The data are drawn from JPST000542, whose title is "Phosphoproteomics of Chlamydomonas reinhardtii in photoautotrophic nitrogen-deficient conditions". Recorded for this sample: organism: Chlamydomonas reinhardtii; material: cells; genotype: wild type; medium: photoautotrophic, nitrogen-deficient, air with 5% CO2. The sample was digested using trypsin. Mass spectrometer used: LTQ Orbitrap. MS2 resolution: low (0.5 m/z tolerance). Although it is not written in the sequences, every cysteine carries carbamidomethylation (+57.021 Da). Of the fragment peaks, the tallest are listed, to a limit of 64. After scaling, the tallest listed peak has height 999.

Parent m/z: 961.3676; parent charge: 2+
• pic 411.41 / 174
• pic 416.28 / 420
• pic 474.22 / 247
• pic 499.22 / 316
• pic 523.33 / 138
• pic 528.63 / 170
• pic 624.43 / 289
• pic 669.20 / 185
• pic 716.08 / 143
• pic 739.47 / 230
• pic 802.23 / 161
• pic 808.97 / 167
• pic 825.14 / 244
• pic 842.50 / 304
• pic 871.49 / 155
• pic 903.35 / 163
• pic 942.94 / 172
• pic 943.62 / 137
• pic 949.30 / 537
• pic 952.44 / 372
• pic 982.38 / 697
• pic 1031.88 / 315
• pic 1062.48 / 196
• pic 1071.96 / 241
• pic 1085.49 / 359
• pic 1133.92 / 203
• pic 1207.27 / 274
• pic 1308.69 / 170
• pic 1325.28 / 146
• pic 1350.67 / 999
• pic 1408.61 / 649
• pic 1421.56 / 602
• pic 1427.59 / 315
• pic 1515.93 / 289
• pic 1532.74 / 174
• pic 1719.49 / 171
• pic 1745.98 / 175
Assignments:
m/z 416.28: y4+
m/z 739.47: y7+ +AAT[+79.9663]
m/z 982.38: y10+ +TAA
m/z 1350.67: y14+
m/z 1421.56: y15+ +A
m/z 669.20: b6+
m/z 499.22: y5-H3PO4+
m/z 1532.74: y16-H2O+
m/z 474.22: b5-H3PO4+
m/z 842.50: b9-H3PO4+
m/z 943.62: b10-H3PO4+
m/z 1085.49: b12-H3PO4+
m/z 1408.61: b15-H3PO4+
m/z 952.44: precursor-H2O++
Matches: {"GM[+15.9949]S[+79.9663]EAPEAATAAAAT[+79.9663]PDGK": 0.90}
PTMs: oxidation on M2, phosphorylation on S3 and phosphorylation on T15
Chemical formula: C71H118N20O36P2S
Precursor mass error: -0.4 ppm
Share of listed intensity explained: 53%
Neutral mass: 1920.721 Da